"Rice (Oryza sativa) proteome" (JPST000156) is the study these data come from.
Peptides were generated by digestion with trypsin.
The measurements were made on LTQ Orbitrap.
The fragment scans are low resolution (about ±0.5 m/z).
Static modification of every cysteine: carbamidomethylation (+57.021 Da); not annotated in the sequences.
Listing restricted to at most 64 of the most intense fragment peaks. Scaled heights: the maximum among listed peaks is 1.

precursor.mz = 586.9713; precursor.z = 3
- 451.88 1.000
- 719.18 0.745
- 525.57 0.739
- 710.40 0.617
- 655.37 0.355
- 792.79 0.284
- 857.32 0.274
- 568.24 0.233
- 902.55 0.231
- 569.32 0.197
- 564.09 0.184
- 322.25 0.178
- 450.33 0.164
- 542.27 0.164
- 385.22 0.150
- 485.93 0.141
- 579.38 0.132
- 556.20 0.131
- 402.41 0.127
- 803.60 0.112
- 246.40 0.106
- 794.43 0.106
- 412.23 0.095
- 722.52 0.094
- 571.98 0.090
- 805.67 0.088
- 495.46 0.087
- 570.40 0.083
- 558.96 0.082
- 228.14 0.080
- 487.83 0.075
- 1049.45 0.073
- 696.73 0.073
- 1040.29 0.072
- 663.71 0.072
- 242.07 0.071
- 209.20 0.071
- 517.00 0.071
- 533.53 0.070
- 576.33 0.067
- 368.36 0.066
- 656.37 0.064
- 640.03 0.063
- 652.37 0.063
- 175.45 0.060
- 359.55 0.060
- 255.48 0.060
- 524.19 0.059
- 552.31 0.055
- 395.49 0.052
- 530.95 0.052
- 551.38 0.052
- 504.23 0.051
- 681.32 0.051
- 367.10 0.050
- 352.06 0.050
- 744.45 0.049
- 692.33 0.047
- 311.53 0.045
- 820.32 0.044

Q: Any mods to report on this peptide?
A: None to report.

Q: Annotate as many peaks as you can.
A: 322.25: y2; 402.41: b7^2; 450.33: y3; 451.88: b8^2; 525.57: b9^2; 552.31: y8^2; 579.38: y4; 652.37: y10-18^2; 655.37: b11^2; 692.33: y5-18; 710.40: y5; 719.18: b12^2; 744.45: y12-18^2; 803.60: b7; 857.32: y6; 902.55: b8

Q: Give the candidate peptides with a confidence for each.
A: RPPSAFFVFMEQFR (confident)

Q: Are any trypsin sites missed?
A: No.